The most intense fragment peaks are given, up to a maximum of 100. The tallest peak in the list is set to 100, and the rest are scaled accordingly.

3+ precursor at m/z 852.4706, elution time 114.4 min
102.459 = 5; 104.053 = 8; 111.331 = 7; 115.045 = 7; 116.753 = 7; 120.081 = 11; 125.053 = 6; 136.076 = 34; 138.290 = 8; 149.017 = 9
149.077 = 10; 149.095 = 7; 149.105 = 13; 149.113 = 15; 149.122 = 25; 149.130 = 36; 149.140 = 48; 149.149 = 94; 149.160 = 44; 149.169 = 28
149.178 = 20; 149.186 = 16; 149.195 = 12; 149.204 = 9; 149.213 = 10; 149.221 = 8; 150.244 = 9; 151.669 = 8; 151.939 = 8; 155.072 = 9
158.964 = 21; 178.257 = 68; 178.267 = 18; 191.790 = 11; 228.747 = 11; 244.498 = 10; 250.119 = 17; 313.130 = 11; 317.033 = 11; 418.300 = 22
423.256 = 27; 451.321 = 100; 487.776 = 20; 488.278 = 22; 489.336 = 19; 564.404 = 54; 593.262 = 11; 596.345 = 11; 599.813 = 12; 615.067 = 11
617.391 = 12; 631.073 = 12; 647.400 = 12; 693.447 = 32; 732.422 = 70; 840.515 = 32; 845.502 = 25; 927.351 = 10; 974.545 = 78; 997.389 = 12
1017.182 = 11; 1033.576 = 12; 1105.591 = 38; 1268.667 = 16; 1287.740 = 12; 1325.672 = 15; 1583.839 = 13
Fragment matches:
451.321 y1
564.404 y2
693.447 y3
840.515 y4
1287.740 y8
418.300 b1
489.336 b2
617.391 b3
732.422 b4
845.502 b5
974.545 b6
1105.591 b7
1268.667 b8
1325.672 b9
104.053 M immonium
120.081 F immonium
136.076 Y immonium
Sequences that fit:
1. (tmtpro)-IAQDLEMYGINYFEIK(tmtpro) | 0.90
PTMs: a TMTpro tag on the N-terminus and a TMTpro tag on K16 | Measured neutral mass: 2554.390 Da | Stretches of unproven order: I10-Y12

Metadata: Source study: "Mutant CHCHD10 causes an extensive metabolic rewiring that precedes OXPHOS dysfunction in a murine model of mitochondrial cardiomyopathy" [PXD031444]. This one is from Mus musculus. Sample details: material: heart. Proteolytic enzyme: trypsin. Note that the data were acquired on Orbitrap Fusion Lumos with HCD fragmentation.